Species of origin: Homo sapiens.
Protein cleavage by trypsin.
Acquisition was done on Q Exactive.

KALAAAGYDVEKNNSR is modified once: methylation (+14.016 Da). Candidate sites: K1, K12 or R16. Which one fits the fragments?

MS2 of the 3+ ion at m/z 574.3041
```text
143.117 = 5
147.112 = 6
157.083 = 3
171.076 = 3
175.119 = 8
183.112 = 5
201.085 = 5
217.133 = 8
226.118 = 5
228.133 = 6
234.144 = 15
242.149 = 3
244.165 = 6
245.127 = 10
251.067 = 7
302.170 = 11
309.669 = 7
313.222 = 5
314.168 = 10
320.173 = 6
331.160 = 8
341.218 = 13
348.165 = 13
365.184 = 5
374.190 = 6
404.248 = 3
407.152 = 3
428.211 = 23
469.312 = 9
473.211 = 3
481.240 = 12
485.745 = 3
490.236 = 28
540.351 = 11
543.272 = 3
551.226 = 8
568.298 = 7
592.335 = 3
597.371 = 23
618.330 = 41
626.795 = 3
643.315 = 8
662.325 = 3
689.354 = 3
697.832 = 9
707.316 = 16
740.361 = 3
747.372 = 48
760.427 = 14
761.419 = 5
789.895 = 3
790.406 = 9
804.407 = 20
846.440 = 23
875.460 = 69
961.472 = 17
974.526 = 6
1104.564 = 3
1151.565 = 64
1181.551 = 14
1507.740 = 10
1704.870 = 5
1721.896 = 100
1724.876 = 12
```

The ions y5 at 618.330, y6 at 747.372 and b9 at 875.460 fit K1 and not K12. Agreement with y5 at 618.330, y6 at 747.372 and b9 at 875.460 is found for K1 but not for R16. K1 is the site: K(me)ALAAAGYDVEKNNSR.

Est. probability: 0.90
Fragment annotation:
175.12	y1
490.24	y4
618.33	y5
309.67	y5²⁺
747.37	y6
374.19	y6²⁺
846.44	y7
961.47	y8
481.24	y8²⁺
1181.55	y10
626.80	y11²⁺
697.83	y13²⁺
1507.74	y14
789.90	y15²⁺
469.31	b5
540.35	b6
597.37	b7
760.43	b8
875.46	b9
974.53	b10
473.21	y4-NH3
365.18	y6-H2O²⁺
568.30	p-H2O³⁺
407.15	int. AGYD